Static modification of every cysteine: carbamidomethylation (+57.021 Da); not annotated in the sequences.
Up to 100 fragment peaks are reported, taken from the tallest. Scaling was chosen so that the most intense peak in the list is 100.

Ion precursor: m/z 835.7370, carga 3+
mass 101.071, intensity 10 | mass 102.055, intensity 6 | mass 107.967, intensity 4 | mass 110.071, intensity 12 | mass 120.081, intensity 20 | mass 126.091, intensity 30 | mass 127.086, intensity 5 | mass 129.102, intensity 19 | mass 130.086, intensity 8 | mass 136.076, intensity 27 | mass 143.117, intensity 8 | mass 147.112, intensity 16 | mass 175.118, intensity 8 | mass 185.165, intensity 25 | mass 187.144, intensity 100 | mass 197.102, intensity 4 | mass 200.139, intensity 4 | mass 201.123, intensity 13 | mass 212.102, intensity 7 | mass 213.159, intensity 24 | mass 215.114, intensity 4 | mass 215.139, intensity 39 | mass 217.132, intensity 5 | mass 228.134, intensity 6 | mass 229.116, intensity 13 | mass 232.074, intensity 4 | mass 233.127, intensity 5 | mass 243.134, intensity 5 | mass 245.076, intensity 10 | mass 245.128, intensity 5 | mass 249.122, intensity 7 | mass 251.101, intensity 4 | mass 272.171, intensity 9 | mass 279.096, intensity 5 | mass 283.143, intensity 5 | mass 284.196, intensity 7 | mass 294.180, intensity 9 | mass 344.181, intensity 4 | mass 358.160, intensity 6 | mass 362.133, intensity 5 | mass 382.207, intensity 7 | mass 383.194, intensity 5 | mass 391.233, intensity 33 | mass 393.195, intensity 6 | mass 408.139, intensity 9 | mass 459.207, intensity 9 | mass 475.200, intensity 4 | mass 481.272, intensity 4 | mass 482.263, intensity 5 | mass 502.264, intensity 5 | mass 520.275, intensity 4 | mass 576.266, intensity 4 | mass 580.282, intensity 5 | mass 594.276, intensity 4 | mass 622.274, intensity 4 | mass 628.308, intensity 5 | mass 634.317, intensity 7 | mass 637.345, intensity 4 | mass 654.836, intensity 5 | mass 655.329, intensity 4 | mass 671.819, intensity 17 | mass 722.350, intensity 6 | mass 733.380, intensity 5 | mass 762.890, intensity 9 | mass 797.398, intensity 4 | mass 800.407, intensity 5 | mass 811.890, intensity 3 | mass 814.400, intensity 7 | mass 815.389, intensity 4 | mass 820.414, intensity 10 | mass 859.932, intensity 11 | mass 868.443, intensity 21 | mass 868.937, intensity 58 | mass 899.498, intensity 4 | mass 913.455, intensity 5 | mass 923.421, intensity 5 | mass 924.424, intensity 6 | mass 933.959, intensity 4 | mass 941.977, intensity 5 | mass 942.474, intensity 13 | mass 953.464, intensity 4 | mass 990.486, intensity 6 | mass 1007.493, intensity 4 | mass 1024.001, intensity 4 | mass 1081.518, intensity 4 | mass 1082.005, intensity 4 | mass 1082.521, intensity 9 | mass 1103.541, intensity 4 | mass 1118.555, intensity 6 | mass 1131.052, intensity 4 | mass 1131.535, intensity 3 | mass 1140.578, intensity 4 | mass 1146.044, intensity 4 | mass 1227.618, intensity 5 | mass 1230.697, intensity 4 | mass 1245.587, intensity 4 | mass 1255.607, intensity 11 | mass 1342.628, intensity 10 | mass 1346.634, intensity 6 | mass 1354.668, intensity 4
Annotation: y1 (147.11); y2 (294.18); y3 (391.23); y4 (520.28); y5 (634.32); y6 (733.38); y8 (990.49); y9 (1118.56); y10 (1255.61); y10²⁺ (628.31); y11 (1354.67); y13²⁺ (820.41); y14²⁺ (868.94); y15²⁺ (942.47); y16²⁺ (1024.00); y17²⁺ (1081.52); y18²⁺ (1146.04); b2 (215.14); b3 (344.18); b4 (459.21); b5 (622.27); b9²⁺ (576.27); y1-H2O (129.10); y1-NH3 (130.09); y4-H2O (502.26); y13-NH3²⁺ (811.89); y14-H2O²⁺ (859.93); y15-NH3²⁺ (933.96); a2 (187.14); a5 (594.28); internal EV-CO (201.12); internal PN (212.10); internal FP-CO (217.13); internal EV (229.12); internal LE (243.13); internal ED (245.08); internal FP (245.13); internal DY-CO (251.10); internal DY (279.10); internal LED (358.16); internal EDY (408.14); Q immonium (101.07); E immonium (102.06); H immonium (110.07); F immonium (120.08); Y immonium (136.08)
Likeliest peptide: TLEDYFPNK(carb)VHQQEVNEPFK, 90%
Modifications: carbamylation on K9; Calculated monoisotopic mass: 2504.1972 Da; Backbone bonds with an ion: 16 of 19; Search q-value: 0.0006; Species: Streptomyces coelicolor

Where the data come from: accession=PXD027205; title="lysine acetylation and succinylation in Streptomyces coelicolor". Sample: Streptomyces coelicolor. Recorded for this sample: strain: M145; material: mycelium cells; medium: TSB with 50 mM glucose; time: log phase, 2 days. Digestion: trypsin. Which instrument and fragmentation? Q Exactive HF-X and HCD.